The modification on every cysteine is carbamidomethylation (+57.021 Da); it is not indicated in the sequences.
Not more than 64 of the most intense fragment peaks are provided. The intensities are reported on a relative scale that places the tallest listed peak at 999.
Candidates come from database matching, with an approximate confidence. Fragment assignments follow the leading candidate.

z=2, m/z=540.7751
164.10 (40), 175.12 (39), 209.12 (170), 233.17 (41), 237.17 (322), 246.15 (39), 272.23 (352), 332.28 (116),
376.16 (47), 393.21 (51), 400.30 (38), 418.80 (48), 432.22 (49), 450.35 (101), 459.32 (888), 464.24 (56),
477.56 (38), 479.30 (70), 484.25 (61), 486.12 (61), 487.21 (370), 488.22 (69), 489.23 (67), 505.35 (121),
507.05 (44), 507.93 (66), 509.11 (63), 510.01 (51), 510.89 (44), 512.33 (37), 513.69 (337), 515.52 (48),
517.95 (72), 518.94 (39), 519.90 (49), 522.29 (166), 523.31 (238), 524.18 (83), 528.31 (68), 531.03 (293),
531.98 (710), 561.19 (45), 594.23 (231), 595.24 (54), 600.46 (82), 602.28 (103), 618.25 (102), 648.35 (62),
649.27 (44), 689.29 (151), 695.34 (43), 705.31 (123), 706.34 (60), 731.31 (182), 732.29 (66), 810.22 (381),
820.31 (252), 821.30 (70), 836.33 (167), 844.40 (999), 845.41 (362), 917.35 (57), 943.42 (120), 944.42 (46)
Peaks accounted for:
175.12: y1
400.30: y4
487.21: y5
602.28: y6
731.31: y7
844.40: y8
943.42: y9
237.17: b2
479.30: b4
594.23: b5
332.28: b3-H2O
209.12: a2
531.98: precursor-H2O^2
488.22: y5 iso1
595.24: b5 iso1
732.29: y7 iso1
845.41: y8 iso1
944.42: y9 iso1
Leading candidate: HVLEDSPAGR
Assignment confidence: near certain
Could also be: none close
Modifications: none; Calculated mass: 1079.5360 Da; Precursor mass error: -0.3 ppm; Explained intensity: 43%; Measured neutral mass: 1079.536 Da; Order not shown by the fragments: P7-G9

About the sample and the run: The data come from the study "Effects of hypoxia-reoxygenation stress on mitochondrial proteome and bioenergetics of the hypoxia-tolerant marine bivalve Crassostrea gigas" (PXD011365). The specimen is from Magallana gigas. The sample: material: gill mitochondria; extract: phosphoprotein-enriched mitochondrial proteins. Protease used: trypsin. Fragment masses are of low resolution, good to about 0.5 m/z.